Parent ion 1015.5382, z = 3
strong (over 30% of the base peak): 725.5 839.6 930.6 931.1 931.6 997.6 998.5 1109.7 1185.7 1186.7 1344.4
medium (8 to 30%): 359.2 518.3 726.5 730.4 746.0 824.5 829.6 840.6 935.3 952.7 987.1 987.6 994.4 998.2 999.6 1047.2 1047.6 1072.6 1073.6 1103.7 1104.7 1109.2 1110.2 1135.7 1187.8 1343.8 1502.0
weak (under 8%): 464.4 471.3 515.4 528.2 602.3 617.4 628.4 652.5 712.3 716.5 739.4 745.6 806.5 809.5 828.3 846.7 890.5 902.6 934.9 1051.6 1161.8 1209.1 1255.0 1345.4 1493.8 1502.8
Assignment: ILPEEDMPFLPDGTPVEIVLNPLGVPSR
How sure: 0.90
Other contenders: none in contention
Modified residues: none | Elemental formula: C139H222N32O42S | Calculated mass: 3043.5940 Da | Error: -0.4 ppm | Source protein: DNA-directed RNA polymerase subunit beta (rpoB, A0A1W1WB21) | Residues: 903-930 | Protein's organism: Sulfobacillus thermosulfidooxidans | Precursor neutral mass: 3043.593 Da | Residues the ladder does not order: I1-M7, P8-F9, P11-D12, G13-T14, P15-I18, G24-V25, P26-R28
Peaks accounted for: y3 (359.2), y5 (515.4), y6 (628.4), y7 (725.5), y8 (839.6), y9 (952.7), y14++ (745.6), y16++ (824.5), y18++ (930.6), y19++ (987.1), y21++ (1109.2), b9 (1072.6), b10 (1185.7), b18++ (997.6), b19++ (1047.2), b20++ (1103.7), b22++ (1209.1), b25++ (1343.8), y7 M+1 (726.5)

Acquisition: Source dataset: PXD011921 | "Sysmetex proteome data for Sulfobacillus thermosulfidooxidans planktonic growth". Sample source (organism): Sulfobacillus thermosulfidooxidans. The sample: strain: DSM 9293; genome: GCF_900176145.1; material: planktonic cells. Proteins were proteolysed with trypsin. These spectra were measured on LTQ Orbitrap Elite. The fragment scans are low resolution (about ±0.5 m/z).